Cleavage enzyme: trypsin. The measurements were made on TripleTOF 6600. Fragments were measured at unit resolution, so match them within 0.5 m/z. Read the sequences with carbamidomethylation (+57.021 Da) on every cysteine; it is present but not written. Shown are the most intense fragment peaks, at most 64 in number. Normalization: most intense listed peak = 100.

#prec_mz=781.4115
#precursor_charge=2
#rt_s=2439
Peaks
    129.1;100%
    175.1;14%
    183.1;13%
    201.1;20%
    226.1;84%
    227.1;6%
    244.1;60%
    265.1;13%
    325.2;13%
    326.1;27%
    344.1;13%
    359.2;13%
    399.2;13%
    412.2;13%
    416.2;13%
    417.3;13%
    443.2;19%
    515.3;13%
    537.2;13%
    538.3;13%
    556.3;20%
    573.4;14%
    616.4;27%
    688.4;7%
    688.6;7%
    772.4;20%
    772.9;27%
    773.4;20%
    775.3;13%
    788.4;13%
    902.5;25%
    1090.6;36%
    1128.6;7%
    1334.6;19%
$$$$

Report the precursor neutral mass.
1560.808 Da, i.e. (m/z − 1.00728) × 2.

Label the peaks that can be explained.
y1 = 175.1, a2 = 201.1, b3-H2O = 326.1, b3 = 344.1, y3-NH3 = 399.2, y3 = 416.2, y4 = 515.3, b5-NH3 = 556.3, b5 = 573.4, y5 = 616.4, parent-H2O²⁺ = 772.4, y7 = 788.4, y8 = 902.5, y10 = 1090.6, b11-H2O = 1128.6

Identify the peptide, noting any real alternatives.
EVDKTSNTATVQLR, probability 99%

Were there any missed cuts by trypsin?
Number missed: 1, directly after K4.

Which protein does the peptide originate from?
Vitellogenin (Vg, B6ZIV7), residues 67 to 80 (not unique: other genes encoding it, 1).

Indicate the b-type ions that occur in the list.
b3 and b5.

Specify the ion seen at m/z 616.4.
m/z 616.4 = y5; the last 5 residues (TVQLR), charge 1+.